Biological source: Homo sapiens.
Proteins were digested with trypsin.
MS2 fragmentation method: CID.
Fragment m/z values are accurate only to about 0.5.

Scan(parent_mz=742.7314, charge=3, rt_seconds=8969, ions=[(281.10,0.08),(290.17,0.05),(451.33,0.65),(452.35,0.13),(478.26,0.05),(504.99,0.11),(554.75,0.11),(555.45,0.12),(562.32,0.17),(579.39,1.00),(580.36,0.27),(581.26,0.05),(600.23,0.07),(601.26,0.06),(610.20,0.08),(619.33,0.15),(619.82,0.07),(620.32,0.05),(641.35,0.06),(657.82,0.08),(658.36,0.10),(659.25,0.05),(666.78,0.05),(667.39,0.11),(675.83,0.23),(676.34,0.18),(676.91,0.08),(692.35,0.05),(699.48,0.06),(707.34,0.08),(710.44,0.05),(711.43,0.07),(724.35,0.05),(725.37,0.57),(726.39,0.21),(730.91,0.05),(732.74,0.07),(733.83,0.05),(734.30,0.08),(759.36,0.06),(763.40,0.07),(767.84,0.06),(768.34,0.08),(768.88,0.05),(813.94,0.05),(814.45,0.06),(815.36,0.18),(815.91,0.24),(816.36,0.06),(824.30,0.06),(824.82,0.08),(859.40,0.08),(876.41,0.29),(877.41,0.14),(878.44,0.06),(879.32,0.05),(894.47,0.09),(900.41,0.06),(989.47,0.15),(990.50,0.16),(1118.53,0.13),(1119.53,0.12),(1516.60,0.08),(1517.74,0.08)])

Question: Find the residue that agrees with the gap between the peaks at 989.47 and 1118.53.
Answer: It works out to 129.06, which fits glutamate (E) (residue mass 129.04).

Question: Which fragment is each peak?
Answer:
451.33  y1 +K[+304.2071]
579.39  y2 +Q
290.17  y2²⁺
692.35  y3 +L
894.47  y5 +DS
554.75  y7²⁺ +TI
619.33  y8²⁺ +E
675.83  y9²⁺ +L
814.45  y11²⁺ +YI
600.23  b6
763.40  b7 +Y
876.41  b8 +I
989.47  b9 +L
1118.53  b10 +E
610.20  b11²⁺ +T
724.35  b13²⁺ +ID
767.84  b14²⁺ +S
562.32  y2-NH3
859.40  b8-NH3
657.82  b12-H2O²⁺
815.36  b15-H2O²⁺
990.50  y15-H2O²⁺ or y6-NH3
452.35  y1+i
580.36  y2+i
877.41  b8+i
1119.53  b10+i

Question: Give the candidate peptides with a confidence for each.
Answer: VENGAEYILETIDSLQK[+304.2071] - 99%

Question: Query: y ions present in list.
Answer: y1, y2, y3, y5, y7, y8, y9 and y11.

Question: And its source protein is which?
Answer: SH2B adapter protein 2 (SH2B2, O14492), residues 278 to 294.

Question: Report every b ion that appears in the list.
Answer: b6, b7, b8, b9, b10, b11, b13 and b14.